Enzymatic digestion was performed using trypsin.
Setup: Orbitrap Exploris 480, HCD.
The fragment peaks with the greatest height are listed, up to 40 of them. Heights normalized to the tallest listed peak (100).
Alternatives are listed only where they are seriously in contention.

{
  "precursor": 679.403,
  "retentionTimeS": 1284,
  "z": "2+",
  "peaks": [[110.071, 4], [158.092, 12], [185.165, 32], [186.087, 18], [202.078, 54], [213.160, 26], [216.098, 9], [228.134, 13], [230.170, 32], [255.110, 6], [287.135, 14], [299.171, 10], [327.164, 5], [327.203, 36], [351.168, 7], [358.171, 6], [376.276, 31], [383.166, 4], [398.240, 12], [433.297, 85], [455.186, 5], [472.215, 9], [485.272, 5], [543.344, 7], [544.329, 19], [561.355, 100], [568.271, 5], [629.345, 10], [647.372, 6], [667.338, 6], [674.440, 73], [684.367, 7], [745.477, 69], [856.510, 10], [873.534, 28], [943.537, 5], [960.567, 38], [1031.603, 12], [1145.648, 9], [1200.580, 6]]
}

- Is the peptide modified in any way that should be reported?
  Modified: yes (a TMT 6/10/11-plex tag on K11).

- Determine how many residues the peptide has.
  A total of 11 residues.

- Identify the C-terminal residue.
  K = lysine.

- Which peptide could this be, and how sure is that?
  VLNASQAIQGK[TMT6plex]
How sure: high
Runners-up: n/a

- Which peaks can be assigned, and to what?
  376.276 [y1], 433.297 [y2], 561.355 [y3], 674.440 [y4], 745.477 [y5], 873.534 [y6], 960.567 [y7], 1031.603 [y8], 1145.648 [y9], 213.160 [b2], 327.203 [b3], 398.240 [b4], 485.272 [b5], 684.367 [b7], 543.344 [y3-H2O], 544.329 [y3-NH3], 856.510 [y6-NH3], 943.537 [y7-NH3], 667.338 [b7-NH3], 185.165 [a2], 158.092 [internal NA-CO], 186.087 [internal NA], 216.098 [internal SQ], 228.134 [internal LN], 287.135 [internal ASQ], 299.171 [internal LNA], 358.171 [internal ASQA], 230.170 [cleaved tag]